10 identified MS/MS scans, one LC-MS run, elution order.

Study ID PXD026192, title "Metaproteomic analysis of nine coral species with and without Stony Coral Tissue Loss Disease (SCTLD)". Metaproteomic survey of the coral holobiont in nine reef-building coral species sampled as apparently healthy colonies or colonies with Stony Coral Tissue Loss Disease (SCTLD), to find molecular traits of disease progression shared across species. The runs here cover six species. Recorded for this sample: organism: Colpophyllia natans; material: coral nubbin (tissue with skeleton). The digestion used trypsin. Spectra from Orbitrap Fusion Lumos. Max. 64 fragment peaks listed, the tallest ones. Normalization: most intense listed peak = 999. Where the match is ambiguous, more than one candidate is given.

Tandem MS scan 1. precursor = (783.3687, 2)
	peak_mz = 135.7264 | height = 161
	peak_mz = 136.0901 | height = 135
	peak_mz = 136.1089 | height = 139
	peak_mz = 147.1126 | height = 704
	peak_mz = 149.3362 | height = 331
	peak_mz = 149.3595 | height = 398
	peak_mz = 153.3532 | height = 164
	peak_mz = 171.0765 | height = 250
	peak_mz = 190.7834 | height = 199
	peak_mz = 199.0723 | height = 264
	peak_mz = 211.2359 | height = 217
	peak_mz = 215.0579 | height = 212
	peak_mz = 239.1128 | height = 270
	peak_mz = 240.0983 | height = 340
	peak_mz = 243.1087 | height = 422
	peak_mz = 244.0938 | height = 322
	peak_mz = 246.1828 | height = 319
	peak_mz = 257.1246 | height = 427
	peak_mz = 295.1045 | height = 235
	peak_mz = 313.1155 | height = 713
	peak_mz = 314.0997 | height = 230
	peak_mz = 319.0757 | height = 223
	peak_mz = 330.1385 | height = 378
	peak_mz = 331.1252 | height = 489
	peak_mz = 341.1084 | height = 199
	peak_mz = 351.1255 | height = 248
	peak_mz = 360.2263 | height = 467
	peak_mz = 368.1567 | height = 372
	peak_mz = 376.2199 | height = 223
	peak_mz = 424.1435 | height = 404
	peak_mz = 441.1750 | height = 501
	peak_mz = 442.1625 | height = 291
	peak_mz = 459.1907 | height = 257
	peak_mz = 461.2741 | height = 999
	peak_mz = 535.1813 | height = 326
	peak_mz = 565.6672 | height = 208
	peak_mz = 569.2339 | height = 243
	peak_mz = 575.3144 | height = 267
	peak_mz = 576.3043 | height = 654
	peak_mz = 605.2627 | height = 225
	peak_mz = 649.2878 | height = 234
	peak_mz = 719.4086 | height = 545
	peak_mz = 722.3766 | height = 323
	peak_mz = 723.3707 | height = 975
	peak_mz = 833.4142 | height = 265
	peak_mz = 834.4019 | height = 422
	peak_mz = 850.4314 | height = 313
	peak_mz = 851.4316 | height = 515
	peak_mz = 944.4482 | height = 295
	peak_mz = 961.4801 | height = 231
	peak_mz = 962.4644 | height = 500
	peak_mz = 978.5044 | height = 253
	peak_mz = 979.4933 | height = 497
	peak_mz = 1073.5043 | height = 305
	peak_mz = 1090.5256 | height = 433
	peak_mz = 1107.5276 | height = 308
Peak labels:
147.11: y1
246.18: y2
360.23: y3
461.27: y4
576.30: y5
723.37: y6
851.43: y7
979.49: y8
1107.53: y9
331.13: b3
459.19: b4
833.41: y7-H2O
834.40: y7-NH3
961.48: y8-H2O
962.46: y8-NH3
1090.53: y9-NH3
199.07: b2-H2O
313.12: b3-H2O
314.10: b3-NH3
441.18: b4-H2O
442.16: b4-NH3
569.23: b5-H2O
243.11: internal-NQ
257.12: internal-QQ
Proposed peptide: ESNQQQQFN[+0.9840]TNVK (prob. 98%)
PTMs: deamidation on N9 | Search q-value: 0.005 | Precursor neutral mass: 1564.723 Da

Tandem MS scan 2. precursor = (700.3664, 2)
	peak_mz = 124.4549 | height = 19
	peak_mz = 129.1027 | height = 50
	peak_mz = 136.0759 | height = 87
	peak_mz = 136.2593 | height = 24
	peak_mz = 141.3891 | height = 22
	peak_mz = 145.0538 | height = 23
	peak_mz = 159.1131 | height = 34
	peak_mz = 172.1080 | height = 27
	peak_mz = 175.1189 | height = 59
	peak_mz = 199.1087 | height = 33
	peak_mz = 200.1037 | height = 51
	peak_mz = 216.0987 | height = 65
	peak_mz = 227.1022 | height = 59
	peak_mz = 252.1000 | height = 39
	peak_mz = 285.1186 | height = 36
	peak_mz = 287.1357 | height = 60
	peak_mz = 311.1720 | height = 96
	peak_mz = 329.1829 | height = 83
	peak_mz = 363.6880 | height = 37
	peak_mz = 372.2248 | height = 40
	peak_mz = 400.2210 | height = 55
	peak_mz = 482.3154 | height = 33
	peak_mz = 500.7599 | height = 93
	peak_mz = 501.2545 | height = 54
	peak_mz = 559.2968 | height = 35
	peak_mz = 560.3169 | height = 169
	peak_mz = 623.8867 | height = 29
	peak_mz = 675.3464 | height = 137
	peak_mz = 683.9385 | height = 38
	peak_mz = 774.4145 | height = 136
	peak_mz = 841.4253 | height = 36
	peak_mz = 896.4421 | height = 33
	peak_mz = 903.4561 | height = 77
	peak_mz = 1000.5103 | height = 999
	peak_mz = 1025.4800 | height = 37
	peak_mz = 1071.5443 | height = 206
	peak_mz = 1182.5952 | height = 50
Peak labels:
175.12: y1
560.32: y5
675.35: y6
774.41: y7
903.46: y8
1000.51: y9
500.76: y9²⁺
1071.54: y10
329.18: b3
400.22: b4
311.17: b3-H2O
372.22: a4
172.11: internal-QA-CO
199.11: internal-PE-CO
200.10: internal-QA
216.10: internal-SQ
227.10: internal-PE
287.14: internal-SQA
Proposed peptide: LSQAPEVDTVANR (prob. 99%)
PTMs: none | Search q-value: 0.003 | Precursor neutral mass: 1398.718 Da

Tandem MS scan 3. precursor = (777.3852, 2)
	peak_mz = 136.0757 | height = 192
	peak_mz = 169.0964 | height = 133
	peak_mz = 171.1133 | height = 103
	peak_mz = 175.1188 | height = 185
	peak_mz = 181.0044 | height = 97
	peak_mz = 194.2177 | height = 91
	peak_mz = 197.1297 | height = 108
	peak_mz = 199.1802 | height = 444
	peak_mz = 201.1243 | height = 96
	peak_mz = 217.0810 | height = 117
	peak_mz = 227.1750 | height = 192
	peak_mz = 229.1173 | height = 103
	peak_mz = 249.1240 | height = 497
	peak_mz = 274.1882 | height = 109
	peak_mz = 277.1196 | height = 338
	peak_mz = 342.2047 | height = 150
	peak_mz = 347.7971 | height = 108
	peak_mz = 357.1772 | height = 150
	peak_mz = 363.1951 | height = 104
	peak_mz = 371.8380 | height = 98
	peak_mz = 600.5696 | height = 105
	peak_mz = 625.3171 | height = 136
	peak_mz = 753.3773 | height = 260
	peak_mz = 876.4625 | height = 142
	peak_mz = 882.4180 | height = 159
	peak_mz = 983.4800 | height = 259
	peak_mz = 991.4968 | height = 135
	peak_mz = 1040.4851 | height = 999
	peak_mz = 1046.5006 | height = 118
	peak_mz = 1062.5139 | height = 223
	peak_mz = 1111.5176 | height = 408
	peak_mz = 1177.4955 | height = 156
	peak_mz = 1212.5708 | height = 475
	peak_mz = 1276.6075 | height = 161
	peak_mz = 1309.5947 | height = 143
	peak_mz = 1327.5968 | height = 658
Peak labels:
175.12: y1
625.32: y5
753.38: y6
882.42: y7
983.48: y8
1040.49: y9
1111.52: y10
1212.57: y11
1327.60: y12
227.18: b2
342.20: b3
1309.59: y12-H2O
199.18: a2
201.12: internal-LD-CO
217.08: internal-DT
229.12: internal-LD
249.12: internal-FT
Proposed peptide: ILDTAGTEQFTAMR (prob. 99%)
PTMs: none | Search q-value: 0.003 | Precursor neutral mass: 1552.756 Da

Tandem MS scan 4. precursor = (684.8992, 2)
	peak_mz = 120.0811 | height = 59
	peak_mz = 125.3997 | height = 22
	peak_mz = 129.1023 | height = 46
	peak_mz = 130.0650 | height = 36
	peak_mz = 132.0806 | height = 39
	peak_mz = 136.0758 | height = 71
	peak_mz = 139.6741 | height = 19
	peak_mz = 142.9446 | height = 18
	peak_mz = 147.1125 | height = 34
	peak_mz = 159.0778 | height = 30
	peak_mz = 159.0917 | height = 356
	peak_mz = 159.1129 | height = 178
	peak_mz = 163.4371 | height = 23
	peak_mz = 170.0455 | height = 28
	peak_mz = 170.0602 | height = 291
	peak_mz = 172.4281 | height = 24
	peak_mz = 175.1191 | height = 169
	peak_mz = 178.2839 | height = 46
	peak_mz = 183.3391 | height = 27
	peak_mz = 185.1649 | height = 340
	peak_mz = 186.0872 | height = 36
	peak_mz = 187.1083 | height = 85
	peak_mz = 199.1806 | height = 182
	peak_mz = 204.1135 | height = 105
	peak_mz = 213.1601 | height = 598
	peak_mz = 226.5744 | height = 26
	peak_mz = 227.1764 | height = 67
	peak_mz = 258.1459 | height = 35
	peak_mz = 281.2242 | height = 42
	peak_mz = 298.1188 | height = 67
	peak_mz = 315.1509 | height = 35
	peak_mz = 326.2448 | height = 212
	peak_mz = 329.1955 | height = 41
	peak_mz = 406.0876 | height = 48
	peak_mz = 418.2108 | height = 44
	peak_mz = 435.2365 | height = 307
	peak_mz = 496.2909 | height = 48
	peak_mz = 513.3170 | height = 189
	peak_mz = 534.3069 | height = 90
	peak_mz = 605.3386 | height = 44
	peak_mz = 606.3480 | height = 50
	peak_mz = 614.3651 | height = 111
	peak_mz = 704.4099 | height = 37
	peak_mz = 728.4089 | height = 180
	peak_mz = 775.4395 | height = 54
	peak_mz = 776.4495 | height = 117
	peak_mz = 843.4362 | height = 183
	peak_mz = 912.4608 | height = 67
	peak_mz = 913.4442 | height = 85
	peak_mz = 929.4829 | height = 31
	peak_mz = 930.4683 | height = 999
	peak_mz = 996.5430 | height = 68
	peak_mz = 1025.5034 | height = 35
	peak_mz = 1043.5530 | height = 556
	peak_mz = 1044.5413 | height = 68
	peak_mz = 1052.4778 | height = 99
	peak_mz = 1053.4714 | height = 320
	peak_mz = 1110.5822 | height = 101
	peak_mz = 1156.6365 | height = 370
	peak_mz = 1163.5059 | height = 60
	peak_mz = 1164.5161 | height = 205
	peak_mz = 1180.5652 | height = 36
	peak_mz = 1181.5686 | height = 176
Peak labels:
175.12: y1
513.32: y4
614.37: y5
728.41: y6
843.44: y7
930.47: y8
1043.55: y9
1156.64: y10
213.16: b2
326.24: b3
496.29: y4-NH3
912.46: y8-H2O
913.44: y8-NH3
185.16: a2
199.18: internal-II-CO
227.18: internal-II
Proposed peptide: LVIISN[+0.9840]NTPQLR (prob. 98%)
PTMs: deamidation on N6 | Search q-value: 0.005 | Precursor neutral mass: 1367.784 Da

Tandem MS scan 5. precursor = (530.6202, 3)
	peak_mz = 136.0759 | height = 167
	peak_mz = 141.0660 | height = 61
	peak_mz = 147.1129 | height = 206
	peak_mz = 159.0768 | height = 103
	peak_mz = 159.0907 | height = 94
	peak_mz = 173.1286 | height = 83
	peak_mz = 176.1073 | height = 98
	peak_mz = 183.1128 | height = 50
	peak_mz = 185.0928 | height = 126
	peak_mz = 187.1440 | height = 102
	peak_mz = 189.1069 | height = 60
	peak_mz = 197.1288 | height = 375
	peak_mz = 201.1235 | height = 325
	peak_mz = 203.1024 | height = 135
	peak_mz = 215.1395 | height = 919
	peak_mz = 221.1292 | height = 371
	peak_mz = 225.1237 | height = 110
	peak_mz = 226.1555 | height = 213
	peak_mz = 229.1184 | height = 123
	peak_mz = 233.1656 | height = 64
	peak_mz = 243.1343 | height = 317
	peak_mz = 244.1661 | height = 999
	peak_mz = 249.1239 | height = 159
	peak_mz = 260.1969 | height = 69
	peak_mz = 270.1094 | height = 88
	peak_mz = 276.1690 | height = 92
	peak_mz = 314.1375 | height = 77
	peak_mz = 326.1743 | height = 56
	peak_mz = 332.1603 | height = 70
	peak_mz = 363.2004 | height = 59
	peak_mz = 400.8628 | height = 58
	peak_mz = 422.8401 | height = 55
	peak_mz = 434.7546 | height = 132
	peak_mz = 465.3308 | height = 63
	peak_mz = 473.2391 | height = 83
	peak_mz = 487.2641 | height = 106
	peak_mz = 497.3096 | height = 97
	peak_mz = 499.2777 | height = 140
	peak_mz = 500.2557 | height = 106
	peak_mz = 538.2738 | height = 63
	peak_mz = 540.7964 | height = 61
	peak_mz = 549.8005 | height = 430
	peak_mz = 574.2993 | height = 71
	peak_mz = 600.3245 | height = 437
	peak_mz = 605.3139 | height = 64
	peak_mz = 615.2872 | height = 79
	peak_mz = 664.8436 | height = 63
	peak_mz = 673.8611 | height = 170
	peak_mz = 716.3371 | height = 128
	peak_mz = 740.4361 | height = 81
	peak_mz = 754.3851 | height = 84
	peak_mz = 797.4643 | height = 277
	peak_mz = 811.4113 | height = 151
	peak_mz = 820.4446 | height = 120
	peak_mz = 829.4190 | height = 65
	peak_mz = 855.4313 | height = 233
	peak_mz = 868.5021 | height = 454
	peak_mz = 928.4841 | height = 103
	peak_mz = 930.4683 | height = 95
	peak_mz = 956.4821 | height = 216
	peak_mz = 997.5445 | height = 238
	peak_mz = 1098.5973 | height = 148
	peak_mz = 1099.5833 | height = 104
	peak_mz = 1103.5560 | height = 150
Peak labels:
147.11: y1
244.17: y2
497.31: y5
740.44: y7
797.46: y8
868.50: y9
434.75: y9²⁺
997.54: y10
499.28: y10²⁺
1098.60: y11
549.80: y11²⁺
600.32: y12²⁺
673.86: y13²⁺
243.13: b2
226.16: y2-H2O
540.80: y11-H2O²⁺
225.12: b2-H2O
473.24: b4-H2O
215.14: a2
185.09: internal-TT-H2O
197.13: internal-VP
203.10: internal-TT
221.13: internal-FT-CO
249.12: internal-FT
Proposed peptide: Q[+0.9840]LFTTEAGSRPGVPK at M+1 (prob. 90%)
PTMs: deamidation on Q1 | Precursor neutral mass: 1588.839 Da (M+1 peak)

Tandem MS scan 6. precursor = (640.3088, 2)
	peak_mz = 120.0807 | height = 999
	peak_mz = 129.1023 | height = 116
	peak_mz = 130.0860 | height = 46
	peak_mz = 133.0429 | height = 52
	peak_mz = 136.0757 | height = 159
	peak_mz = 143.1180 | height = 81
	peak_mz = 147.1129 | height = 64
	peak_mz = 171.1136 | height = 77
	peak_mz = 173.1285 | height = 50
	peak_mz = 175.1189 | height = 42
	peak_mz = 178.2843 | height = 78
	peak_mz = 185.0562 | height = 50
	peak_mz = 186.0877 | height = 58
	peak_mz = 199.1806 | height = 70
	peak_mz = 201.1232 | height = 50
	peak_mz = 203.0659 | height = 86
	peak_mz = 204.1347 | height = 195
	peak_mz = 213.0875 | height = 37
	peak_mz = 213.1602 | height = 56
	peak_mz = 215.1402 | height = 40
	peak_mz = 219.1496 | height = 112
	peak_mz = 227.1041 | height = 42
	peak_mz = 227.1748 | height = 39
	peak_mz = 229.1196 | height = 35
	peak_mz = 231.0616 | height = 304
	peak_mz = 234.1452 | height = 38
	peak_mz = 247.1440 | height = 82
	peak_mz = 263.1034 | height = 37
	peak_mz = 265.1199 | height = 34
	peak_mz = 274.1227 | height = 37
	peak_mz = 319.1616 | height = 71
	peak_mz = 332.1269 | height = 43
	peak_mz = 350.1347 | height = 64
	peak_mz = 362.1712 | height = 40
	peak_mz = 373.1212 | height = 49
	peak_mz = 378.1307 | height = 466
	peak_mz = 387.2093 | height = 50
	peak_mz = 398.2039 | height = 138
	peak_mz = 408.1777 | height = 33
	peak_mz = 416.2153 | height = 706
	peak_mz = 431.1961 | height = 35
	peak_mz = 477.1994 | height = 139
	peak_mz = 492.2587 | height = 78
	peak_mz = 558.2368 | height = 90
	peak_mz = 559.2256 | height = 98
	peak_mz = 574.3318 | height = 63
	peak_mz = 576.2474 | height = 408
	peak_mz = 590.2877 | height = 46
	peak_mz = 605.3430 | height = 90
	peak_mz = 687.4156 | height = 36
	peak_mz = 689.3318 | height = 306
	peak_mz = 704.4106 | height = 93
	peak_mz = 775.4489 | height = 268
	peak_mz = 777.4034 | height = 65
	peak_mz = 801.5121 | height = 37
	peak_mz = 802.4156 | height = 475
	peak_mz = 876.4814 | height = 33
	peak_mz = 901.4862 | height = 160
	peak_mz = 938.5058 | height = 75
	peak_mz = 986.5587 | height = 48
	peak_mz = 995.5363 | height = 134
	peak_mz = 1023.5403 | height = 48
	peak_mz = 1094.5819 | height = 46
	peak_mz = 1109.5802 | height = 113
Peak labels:
147.11: y1
204.13: y2
319.16: y3
416.22: y4
576.25: y5
689.33: y6
802.42: y7
901.49: y8
231.06: b2
378.13: b3
477.20: b4
590.29: b5
129.10: y1-H2O
130.09: y1-NH3
398.20: y4-H2O
558.24: y5-H2O
559.23: y5-NH3
203.07: a2
350.13: a3
199.18: internal-LL-CO
213.09: internal-PD
213.16: internal-VL
219.15: internal-FV-CO
227.17: internal-LL
247.14: internal-FV
263.10: internal-DF
274.12: internal-LC[+57.0215]
362.17: internal-DFV
373.12: internal-C[+57.0215]PD
387.21: internal-LLC[+57.0215]
120.08: imm F
133.04: imm C(cam)
Proposed peptide: DDFVLLC[+57.0215]PDGK at M+1 (prob. 99%)
PTMs: carbamidomethylation on C7 | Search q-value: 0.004 | Precursor neutral mass: 1278.603 Da (M+1 peak)

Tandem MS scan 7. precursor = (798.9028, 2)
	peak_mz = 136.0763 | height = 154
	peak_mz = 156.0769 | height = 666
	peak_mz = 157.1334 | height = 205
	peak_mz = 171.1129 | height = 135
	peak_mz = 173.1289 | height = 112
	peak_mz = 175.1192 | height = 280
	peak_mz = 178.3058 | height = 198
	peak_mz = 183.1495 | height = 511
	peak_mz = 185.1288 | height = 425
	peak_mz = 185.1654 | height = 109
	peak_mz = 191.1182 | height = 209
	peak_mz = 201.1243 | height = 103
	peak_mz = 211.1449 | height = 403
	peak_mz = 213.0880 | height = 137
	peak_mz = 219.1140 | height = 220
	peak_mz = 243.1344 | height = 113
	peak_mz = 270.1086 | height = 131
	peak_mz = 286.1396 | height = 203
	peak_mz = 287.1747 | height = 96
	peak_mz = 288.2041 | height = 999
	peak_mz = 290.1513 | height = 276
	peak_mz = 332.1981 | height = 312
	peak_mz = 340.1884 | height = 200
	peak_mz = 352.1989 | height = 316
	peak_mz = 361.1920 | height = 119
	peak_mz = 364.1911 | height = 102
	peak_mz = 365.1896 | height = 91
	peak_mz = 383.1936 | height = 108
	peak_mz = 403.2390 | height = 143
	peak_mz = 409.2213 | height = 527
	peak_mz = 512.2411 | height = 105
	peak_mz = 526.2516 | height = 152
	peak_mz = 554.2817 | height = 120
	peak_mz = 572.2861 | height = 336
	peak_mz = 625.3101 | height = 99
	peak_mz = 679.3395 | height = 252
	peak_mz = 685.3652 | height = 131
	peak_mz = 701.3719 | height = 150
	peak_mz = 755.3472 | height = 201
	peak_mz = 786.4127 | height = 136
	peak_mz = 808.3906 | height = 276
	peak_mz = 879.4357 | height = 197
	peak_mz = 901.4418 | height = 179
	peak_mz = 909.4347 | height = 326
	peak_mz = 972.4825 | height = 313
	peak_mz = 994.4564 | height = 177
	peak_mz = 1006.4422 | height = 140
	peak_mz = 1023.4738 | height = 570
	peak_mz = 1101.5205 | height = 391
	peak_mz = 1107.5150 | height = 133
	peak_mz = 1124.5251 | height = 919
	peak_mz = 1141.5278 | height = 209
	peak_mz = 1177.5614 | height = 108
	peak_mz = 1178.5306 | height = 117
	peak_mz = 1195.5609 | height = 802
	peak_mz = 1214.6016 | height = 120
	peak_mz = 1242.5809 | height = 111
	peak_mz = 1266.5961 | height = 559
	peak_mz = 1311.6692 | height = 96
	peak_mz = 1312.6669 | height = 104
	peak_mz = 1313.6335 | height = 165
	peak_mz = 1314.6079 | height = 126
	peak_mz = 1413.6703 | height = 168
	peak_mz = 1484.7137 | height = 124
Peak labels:
156.08: y1
352.20: y3
409.22: y4
572.29: y5
685.37: y6
786.41: y7
901.44: y8
972.48: y9
1101.52: y10
1214.60: y11
1311.67: y12
171.11: b2
286.14: b3
383.19: b4
625.31: b6
270.11: internal-GDP
340.19: internal-PLE
526.25: internal-PLEAD
136.08: imm Y
1312.67: y12 isotope
Proposed peptide: IGDPLEADTLYGPVH (prob. 99%)
PTMs: none | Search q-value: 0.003 | Precursor neutral mass: 1595.791 Da

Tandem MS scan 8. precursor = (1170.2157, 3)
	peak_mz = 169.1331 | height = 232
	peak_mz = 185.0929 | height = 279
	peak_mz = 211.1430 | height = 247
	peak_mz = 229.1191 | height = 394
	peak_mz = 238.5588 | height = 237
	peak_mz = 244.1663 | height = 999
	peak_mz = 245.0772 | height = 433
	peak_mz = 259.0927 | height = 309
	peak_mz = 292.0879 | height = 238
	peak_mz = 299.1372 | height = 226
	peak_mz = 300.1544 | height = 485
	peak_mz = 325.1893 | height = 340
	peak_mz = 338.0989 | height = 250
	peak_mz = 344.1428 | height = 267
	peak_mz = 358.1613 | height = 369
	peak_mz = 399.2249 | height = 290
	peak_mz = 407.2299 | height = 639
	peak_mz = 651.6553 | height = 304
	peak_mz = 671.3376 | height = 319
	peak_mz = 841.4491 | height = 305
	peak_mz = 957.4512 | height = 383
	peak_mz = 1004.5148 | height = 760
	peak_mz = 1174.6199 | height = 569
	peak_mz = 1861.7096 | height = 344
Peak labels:
244.17: y2
407.23: y3
671.34: y5
841.45: y7
1004.51: y8
1174.62: y10
229.12: b2
300.15: b3
399.22: b4
957.45: b9
185.09: internal-SP
245.08: internal-DE
259.09: internal-EE
299.14: internal-NSP
325.19: internal-PVQ
358.16: internal-DEL
Proposed peptide: VEAVDELNSPVQC[+57.0215]DIDEEEYGIYAVTYYPK (prob. 90%)
PTMs: carbamidomethylation on C13 | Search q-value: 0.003 | Precursor neutral mass: 3507.625 Da

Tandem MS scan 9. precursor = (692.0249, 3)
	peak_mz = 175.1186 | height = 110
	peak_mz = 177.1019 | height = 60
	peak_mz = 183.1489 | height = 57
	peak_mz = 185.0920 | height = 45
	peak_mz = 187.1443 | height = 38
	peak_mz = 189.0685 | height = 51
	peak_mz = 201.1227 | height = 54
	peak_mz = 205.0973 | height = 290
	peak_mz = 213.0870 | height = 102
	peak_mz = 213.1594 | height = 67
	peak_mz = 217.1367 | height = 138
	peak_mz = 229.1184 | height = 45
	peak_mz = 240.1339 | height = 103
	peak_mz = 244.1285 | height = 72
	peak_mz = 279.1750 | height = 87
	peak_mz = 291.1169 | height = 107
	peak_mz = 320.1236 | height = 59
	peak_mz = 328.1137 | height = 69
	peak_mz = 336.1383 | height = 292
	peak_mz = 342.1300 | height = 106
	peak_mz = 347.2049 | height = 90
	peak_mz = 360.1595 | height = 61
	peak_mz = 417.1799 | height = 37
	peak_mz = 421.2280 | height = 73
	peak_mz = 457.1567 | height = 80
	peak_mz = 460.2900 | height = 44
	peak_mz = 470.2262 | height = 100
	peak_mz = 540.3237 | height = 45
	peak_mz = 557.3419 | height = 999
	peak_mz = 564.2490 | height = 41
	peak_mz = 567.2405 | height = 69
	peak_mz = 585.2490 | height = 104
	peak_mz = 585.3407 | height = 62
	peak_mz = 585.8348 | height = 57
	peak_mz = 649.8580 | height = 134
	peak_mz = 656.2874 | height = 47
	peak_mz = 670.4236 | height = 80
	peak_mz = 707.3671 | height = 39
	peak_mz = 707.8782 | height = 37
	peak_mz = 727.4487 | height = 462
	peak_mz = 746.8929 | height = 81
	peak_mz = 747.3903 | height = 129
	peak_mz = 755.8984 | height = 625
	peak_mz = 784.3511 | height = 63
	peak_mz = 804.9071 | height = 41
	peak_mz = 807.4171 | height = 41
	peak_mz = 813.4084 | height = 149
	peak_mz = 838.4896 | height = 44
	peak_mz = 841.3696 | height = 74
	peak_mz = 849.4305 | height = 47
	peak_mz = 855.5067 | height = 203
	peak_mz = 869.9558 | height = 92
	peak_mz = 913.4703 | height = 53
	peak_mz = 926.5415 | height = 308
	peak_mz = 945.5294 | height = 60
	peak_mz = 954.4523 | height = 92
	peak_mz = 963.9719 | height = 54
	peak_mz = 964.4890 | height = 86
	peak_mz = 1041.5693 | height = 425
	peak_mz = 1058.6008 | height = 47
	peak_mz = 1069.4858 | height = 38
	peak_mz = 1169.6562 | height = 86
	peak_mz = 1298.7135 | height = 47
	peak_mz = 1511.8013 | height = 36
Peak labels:
175.12: y1
347.20: y3
460.29: y4
557.34: y5
279.18: y5²⁺
670.42: y6
727.45: y7
585.83: y11²⁺
564.25: b10-NH3²⁺
342.13: internal-DPE
Proposed peptide: LGM[+15.9949]IDPEEKDAEGLPLTAR at M+3 (prob. 90%)
PTMs: oxidation on M3 | Precursor neutral mass: 2073.053 Da (M+3 peak)

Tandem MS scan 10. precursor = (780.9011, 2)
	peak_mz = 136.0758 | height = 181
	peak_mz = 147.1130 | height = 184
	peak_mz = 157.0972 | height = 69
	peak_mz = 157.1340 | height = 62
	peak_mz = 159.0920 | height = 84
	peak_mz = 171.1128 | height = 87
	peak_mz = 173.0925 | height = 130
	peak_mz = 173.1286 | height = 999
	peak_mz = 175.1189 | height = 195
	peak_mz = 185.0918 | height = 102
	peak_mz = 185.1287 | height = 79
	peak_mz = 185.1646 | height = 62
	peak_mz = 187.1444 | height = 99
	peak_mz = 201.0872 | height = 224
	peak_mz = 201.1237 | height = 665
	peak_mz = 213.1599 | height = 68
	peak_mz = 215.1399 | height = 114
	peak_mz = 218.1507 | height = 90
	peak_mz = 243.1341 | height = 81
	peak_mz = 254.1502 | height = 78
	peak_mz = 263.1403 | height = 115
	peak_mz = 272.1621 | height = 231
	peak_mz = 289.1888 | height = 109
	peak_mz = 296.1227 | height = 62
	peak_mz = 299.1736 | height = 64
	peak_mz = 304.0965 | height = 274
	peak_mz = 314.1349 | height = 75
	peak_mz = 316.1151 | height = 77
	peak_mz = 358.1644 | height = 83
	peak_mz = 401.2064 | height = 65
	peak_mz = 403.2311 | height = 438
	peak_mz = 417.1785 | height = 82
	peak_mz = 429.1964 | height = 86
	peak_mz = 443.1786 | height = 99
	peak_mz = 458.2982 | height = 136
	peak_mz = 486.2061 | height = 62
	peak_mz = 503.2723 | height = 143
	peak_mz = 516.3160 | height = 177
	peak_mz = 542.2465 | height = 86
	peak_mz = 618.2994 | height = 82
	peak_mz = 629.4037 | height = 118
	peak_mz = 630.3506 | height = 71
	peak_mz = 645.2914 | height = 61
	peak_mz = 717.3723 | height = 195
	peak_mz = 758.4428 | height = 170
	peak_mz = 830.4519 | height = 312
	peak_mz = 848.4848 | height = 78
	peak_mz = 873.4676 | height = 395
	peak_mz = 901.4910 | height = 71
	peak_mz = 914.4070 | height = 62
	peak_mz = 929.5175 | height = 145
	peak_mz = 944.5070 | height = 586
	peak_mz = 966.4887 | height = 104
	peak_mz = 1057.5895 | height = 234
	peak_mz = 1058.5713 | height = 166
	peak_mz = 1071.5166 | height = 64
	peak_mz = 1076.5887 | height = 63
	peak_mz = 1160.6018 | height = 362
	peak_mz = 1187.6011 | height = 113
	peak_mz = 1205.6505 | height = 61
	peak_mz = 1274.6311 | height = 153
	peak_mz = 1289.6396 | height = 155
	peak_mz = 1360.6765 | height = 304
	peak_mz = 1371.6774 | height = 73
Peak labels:
147.11: y1
218.15: y2
289.19: y3
403.23: y4
516.32: y5
629.40: y6
758.44: y7
873.47: y8
944.51: y9
1057.59: y10
1160.60: y11
1289.64: y12
1360.68: y13
201.12: b2
272.16: b3
401.21: b4
254.15: b3-H2O
486.21: b5-H2O
173.13: a2
157.13: internal-IA-CO
173.09: internal-AE-CO
185.13: internal-IA
201.09: internal-AE
215.14: internal-EL-CO
243.13: internal-EL
299.17: internal-INA
304.10: internal-AEC
316.12: internal-ADE
358.16: internal-DEL
417.18: internal-IAEC
429.20: internal-LADE
Proposed peptide: SIAECLADELINAAK (prob. 99%)
PTMs: none | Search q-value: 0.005 | Precursor neutral mass: 1559.788 Da